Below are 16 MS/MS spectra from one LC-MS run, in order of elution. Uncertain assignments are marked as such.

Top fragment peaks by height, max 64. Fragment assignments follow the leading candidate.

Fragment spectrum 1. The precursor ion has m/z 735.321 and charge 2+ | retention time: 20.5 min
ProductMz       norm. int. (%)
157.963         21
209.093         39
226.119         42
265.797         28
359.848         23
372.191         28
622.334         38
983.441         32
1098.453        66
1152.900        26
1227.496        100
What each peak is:
622.334 y5
983.441 y8
1098.453 y9
1227.496 y10
372.191 b3
226.119 b2-NH3
Sequence: NKEDDMDFSNVR (prob. 0.90)
PTMs: none | Chemical formula: C59H92N18O24S | Share of listed intensity explained: 69% | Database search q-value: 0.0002

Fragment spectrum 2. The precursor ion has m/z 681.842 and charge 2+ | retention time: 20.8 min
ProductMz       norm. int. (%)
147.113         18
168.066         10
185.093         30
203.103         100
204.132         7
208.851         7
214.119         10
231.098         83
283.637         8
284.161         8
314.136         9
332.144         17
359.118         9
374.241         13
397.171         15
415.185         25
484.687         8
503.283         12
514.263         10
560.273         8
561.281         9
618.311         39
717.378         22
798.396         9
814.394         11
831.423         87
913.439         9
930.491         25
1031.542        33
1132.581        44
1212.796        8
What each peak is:
147.113 y1
374.241 y3
503.283 y4
618.311 y5
717.378 y6
831.423 y7
930.491 y8
1031.542 y9
1132.581 y10
231.098 b2
332.144 b3
814.394 y7-NH3
314.136 b3-H2O
415.185 b4-H2O
203.103 a2
214.119 internal VN
359.118 internal DEN
Sequence: TETTVNVDENIK (prob. 0.99)
PTMs: none | Chemical formula: C56H95N15O24 | Share of listed intensity explained: 79% | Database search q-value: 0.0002

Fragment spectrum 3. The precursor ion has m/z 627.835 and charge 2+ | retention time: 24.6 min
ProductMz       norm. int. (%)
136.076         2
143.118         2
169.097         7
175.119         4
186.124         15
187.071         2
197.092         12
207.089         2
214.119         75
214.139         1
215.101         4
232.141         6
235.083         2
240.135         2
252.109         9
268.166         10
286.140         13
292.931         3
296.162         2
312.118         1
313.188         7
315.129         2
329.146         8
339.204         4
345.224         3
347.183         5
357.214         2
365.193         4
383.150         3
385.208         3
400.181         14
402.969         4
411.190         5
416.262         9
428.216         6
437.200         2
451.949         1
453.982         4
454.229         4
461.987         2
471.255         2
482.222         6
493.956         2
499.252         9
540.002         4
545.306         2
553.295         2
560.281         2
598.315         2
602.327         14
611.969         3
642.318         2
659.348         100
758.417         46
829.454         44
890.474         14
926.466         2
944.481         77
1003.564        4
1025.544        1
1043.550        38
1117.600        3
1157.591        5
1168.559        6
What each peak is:
175.119 y1
890.474 y7
1003.564 y8
1117.600 y9
252.109 b2
365.193 b3
235.083 b2-NH3
347.183 b3-H2O
Sequence: HNIPIEFQTR (prob. 0.90)
PTMs: none | Chemical formula: C56H87N17O16 | Share of listed intensity explained: 7% | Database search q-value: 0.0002
Likely also present: VNVDAVGGEALGR/2 at m/z 628.83, with b2 214.119, y2 232.141, b3 313.188, y3 345.224, y4 416.262, b4 428.216, b5 499.252, y5 545.306, y6 602.327, y7 659.348, y8 758.417, y9 829.454, y10 944.481, y11 1043.550, y12 1157.591

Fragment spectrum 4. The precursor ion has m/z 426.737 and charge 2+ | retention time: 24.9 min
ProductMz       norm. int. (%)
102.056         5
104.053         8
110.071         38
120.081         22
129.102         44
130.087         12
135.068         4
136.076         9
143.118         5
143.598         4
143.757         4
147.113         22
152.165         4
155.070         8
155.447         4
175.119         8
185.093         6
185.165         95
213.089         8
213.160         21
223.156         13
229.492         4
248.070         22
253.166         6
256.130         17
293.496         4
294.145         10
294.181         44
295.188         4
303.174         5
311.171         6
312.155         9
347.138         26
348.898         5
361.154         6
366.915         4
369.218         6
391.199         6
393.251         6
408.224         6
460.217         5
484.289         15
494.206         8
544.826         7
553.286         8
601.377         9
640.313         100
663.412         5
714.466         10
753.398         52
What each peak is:
147.113 y1
294.181 y2
393.251 y3
553.286 y4
640.313 y5
753.398 y6
213.160 b2
460.217 b4
129.102 y1-H2O
130.087 y1-NH3
185.165 a2
248.070 internal SC[Carbamidomethyl]
347.138 internal SC[Carbamidomethyl]V
361.154 internal LSC[Carbamidomethyl]
494.206 internal SC[Carbamidomethyl]VF
120.081 immonium F
Sequence: VLSC[Carbamidomethyl]VFK (prob. 0.99)
PTMs: carbamidomethylation on C4 | Chemical formula: C39H65N9O10S | Share of listed intensity explained: 65% | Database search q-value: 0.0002

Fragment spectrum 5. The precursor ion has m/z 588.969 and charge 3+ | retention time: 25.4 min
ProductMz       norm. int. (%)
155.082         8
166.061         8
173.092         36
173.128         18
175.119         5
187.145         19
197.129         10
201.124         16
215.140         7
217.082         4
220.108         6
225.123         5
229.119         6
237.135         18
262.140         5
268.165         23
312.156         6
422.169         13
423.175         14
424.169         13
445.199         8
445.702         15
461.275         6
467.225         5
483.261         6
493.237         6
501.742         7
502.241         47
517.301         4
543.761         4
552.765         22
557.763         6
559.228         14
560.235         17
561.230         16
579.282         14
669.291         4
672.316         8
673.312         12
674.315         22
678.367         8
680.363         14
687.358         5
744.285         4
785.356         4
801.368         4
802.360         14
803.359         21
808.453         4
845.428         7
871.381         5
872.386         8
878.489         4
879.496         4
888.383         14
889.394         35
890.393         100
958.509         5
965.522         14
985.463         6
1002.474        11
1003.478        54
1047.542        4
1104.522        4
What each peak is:
175.119 y1
678.367 y5
878.489 y7
965.522 y8
483.261 y8 2+
225.123 b2-NH3
669.291 b6-H2O
879.496 y7 13C
Sequence: QLDSQDISSLNNFKR (prob. 0.90)
PTMs: none | Chemical formula: C74H121N23O27 | Share of listed intensity explained: 6% | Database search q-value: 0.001

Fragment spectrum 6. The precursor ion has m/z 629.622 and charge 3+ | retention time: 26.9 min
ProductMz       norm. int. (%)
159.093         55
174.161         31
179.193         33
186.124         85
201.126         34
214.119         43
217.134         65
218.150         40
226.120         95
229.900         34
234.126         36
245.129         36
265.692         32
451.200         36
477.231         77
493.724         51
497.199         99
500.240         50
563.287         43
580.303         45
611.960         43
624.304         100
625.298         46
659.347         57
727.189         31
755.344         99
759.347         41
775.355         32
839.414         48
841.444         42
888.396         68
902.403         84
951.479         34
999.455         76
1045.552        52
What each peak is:
477.231 y4
624.304 y5
755.344 y6
902.403 y7
999.455 y8
500.240 y8 2+
759.347 b7
888.396 b8
Sequence: IGKESDEEPFMFSENK (prob. 0.90)
PTMs: none | Chemical formula: C82H123N19O30S | Share of listed intensity explained: 32% | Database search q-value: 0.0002

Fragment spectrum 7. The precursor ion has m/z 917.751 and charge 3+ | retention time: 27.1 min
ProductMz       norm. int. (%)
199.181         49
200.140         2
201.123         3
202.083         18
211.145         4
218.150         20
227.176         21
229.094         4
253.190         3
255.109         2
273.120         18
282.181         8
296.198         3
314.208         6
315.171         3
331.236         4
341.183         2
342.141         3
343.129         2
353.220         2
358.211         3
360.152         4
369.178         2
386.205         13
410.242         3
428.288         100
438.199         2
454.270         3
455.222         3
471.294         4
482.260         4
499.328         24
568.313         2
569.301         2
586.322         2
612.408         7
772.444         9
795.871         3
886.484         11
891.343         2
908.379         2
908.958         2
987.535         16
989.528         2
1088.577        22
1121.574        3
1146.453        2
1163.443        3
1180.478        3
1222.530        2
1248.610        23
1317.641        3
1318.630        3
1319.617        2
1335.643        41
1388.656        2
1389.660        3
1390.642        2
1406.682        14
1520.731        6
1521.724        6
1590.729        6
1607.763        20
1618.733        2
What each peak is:
1121.574 y10
1335.643 y12
1406.682 y13
229.094 b2
1317.641 y12-H2O
1318.630 y12-NH3
1389.660 y13-NH3
Sequence: NNVDDLDSDVEEADVTEESAVETKK (prob. 0.60); else other (prob. 0.40)
Likely also present: IISNASC[Carbamidomethyl]TTNC[Carbamidomethyl]LAPLAK/2 at m/z 917.47, with y2 218.150, b2 227.176, b3 314.208, y3 331.236, y4 428.288, b6 586.322, y6 612.408, y7 772.444, y8 886.484, y9 987.535, y10 1088.577, y11 1248.610

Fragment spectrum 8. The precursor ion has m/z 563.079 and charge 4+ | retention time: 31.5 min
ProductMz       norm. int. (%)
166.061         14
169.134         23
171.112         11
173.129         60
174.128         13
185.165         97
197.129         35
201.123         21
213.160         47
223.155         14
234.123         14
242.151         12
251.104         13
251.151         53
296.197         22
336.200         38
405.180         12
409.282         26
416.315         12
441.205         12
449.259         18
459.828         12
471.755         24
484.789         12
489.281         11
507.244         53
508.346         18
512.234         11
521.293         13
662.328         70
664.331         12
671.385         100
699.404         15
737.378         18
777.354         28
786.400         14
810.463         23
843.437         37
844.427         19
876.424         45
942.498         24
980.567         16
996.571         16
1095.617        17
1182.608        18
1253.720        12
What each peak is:
671.385 y6
336.200 y6 2+
786.400 y7
843.437 y8
942.498 y9
471.755 y9 2+
521.293 y10 2+
1253.720 y12
201.123 b2
699.404 b6
449.259 b8 2+
996.571 b9
173.129 a2
296.197 internal PVV
409.282 internal PVVL
508.346 internal PVVLV
Sequence: ISKEQITPVVLVVGDPGRVDK (prob. 0.90)
PTMs: none | Chemical formula: C100H173N27O31 | Share of listed intensity explained: 38% | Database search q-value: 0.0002

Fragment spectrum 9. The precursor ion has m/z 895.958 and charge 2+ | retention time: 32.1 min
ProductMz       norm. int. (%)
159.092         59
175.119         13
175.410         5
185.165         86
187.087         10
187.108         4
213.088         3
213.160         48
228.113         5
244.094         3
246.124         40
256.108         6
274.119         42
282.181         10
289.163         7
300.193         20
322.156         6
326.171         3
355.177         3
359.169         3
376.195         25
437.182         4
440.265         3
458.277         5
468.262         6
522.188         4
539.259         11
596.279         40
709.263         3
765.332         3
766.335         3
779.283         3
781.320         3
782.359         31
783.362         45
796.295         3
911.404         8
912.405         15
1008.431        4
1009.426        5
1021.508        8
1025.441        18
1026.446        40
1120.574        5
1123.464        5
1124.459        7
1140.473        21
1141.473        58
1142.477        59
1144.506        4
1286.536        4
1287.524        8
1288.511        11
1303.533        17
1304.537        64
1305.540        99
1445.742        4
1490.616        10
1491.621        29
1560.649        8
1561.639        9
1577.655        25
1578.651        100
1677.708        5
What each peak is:
175.119 y1
1021.508 y9
1120.574 y10
1445.742 y13
Sequence: MLTPDIVGAEQYQVAR (prob. 0.90)
PTMs: none | Chemical formula: C78H127N21O25S | Share of listed intensity explained: 2% | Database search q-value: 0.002
Likely also present: LVSWYDNEWGYSNR/2 at m/z 894.90, with b2 213.160, y2 289.163, b3 300.193, y3 376.195, y4 539.259, y5 596.279, y6 782.359, y7 911.404, y8 1025.441, y9 1140.473, y10 1303.533

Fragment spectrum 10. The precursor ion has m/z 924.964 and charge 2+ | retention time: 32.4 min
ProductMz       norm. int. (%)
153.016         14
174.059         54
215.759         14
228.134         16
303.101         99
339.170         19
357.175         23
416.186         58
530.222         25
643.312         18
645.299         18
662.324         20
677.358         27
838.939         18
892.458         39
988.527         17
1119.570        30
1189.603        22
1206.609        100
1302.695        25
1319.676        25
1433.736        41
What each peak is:
677.358 y6
892.458 y8
1119.570 y10
1206.609 y11
1433.736 y13
174.059 b1
303.101 b2
416.186 b3
530.222 b4
643.312 b5
228.134 internal IN
357.175 internal EIN
Sequence: [Acetyl]-MEINISNITNSSNNKK (prob. 0.99)
PTMs: acetylation on the N-terminus | Chemical formula: C75H129N23O29S | Share of listed intensity explained: 73% | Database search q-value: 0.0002

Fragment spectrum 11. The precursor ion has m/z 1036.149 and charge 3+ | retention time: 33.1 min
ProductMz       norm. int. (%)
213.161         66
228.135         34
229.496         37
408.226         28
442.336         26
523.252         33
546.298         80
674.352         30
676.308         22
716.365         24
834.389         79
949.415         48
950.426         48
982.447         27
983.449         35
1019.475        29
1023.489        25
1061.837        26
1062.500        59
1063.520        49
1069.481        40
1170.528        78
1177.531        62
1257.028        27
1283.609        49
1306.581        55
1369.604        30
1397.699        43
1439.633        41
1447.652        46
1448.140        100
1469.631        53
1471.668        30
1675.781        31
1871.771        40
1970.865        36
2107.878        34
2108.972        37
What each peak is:
546.298 y5
674.352 y6
834.389 y7
949.415 y8
1062.500 y9
1177.531 y10
1306.581 y11
1469.631 y12
1871.771 y15
1970.865 y16
2107.878 y17
1447.652 y25 2+
213.161 b2
228.135 internal IN
950.426 y8 13C
Sequence: VLSANNEASIHVEC[Carbamidomethyl]LYEDLDC[Carbamidomethyl]QGSINR (prob. 0.90)
PTMs: carbamidomethylation on C14 and carbamidomethylation on C21 | Chemical formula: C128H204N38O48S2 | Share of listed intensity explained: 47% | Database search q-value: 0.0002

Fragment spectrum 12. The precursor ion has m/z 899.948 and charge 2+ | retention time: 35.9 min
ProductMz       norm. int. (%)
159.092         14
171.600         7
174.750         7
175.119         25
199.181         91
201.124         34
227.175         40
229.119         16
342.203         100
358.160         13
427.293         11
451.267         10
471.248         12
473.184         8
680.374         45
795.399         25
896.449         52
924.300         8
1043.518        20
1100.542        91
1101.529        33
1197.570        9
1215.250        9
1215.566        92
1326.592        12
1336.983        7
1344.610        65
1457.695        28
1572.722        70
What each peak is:
175.119 y1
451.267 y3
680.374 y5
795.399 y6
896.449 y7
1043.518 y8
1100.542 y9
1215.566 y10
1344.610 y11
1457.695 y12
1572.722 y13
227.175 b2
342.203 b3
1326.592 y11-H2O
199.181 a2
201.124 internal ID-CO
229.119 internal ID
358.160 internal DLE
471.248 internal IDLE
Sequence: LIDLEDGFTDTQYIR (prob. 0.99)
PTMs: none | Chemical formula: C80H123N19O28 | Share of listed intensity explained: 88% | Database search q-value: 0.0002

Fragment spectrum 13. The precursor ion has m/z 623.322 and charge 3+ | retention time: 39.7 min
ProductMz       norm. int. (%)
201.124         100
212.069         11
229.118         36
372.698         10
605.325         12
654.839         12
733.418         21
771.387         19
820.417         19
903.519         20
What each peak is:
605.325 y5
733.418 y6
903.519 y8
654.839 y11 2+
820.417 y14 2+
229.118 b2
201.124 a2
Sequence: DIVTMEEFAVKLESTR (prob. 0.90)
PTMs: none | Chemical formula: C81H134N20O28S | Share of listed intensity explained: 85% | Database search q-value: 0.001

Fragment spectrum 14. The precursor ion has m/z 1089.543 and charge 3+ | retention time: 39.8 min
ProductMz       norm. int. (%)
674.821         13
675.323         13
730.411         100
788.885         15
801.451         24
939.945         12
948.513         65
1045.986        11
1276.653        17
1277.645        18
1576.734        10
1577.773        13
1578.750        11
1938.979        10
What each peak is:
730.411 y8
801.451 y9
948.513 y10
1276.653 y13
1577.773 y16
674.821 b12 2+
1576.734 b14
788.885 b14 2+
675.323 b12 2+ 13C
Sequence: IDPNSNC[Carbamidomethyl]PIHISLDIDSVDNVFAPGTGTVAK (prob. 0.60); else other (prob. 0.40)

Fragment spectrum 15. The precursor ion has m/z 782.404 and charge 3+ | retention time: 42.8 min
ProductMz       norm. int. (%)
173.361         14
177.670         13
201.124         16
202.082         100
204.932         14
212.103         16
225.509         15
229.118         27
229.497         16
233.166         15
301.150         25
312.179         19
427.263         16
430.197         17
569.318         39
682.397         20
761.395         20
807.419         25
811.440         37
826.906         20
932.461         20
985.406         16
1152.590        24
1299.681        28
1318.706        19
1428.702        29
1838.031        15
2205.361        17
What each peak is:
312.179 y2
569.318 y5
682.397 y6
811.440 y7
1152.590 y10
1299.681 y11
1428.702 y12
202.082 b2
301.150 b3
430.197 b4
201.124 internal IS
229.118 internal VE
Sequence: SNVEVFLQEFNNLEISAVHR (prob. 0.99)
PTMs: none | Chemical formula: C104H161N29O33 | Share of listed intensity explained: 59% | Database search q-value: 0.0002

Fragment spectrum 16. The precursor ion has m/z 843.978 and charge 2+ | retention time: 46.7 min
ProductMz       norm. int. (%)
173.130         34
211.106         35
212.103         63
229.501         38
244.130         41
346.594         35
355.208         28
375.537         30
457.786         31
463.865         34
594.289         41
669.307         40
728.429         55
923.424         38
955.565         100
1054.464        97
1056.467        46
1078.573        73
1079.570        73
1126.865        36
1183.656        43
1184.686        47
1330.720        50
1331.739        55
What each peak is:
728.429 y6
955.565 y8
1183.656 y10
1330.720 y11
244.130 b3
Sequence: GVSLFDIINPEIITR (prob. 0.90)
PTMs: none | Chemical formula: C77H127N19O23 | Share of listed intensity explained: 25% | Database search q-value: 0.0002

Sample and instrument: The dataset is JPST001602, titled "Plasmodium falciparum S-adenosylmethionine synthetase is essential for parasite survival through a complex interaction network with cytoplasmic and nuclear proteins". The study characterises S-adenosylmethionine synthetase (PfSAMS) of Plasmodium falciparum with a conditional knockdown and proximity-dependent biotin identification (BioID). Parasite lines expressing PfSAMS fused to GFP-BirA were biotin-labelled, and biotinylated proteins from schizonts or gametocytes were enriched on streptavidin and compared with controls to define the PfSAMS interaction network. Experimental condition: organism: Plasmodium falciparum; strain: NF54; extract: streptavidin pull-down of biotinylated proteins; method: nanoLC-MS/MS Orbitrap Exploris 480 DDA positive mode. Digestion: trypsin. The fragments were produced by HCD.